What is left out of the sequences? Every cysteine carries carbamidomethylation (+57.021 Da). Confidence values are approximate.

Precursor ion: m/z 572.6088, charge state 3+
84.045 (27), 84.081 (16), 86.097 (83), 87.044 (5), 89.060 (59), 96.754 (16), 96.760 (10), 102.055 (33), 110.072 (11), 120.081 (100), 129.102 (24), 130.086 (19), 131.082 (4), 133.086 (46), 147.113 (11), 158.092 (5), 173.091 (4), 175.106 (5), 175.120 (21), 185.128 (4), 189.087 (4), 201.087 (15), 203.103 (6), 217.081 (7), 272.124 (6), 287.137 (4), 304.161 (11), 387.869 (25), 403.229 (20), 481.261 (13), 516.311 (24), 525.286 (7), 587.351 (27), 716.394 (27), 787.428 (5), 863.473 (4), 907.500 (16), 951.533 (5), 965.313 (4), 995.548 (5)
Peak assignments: 175.120 (y1 +R), 304.161 (y2 +E), 403.229 (y3 +V), 516.311 (y4 +I), 587.351 (y5 +A), 716.394 (y6 +E), 787.428 (y7 +A), 203.103 (b2 +TT), 158.092 (y1-NH3), 287.137 (y2-NH3), 272.124 (b3-H2O), 175.106 (a2), 173.091 (internal AE-CO), 185.128 (internal AI), 189.087 (internal TS), 201.087 (internal AE), 217.081 (internal SE), 84.045 (Imm-E-H2O), 86.097 (Imm-L/I), 102.055 (Imm-E), 120.081 (Imm-F)
Putative IDs: {"TTSEFSEFAEAIVER": "firm, 99%"}
PTMs: none | Formula: C75H114N18O28 | Precursor mass error: -0.2 ppm | Protein match: Eukaryotic translation initiation factor 3 subunit J (TRIADDRAFT_54369, B3RRU4) | Position in protein: 130-144 | Neutral mass: 1714.805 Da

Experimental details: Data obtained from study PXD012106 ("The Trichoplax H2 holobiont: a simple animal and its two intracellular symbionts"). The sample was prepared from Trichoplax sp. H2. Experimental condition: material: whole animals. Cleavage enzyme: trypsin. The fragmentation method was HCD, and the measurements were made on Q Exactive.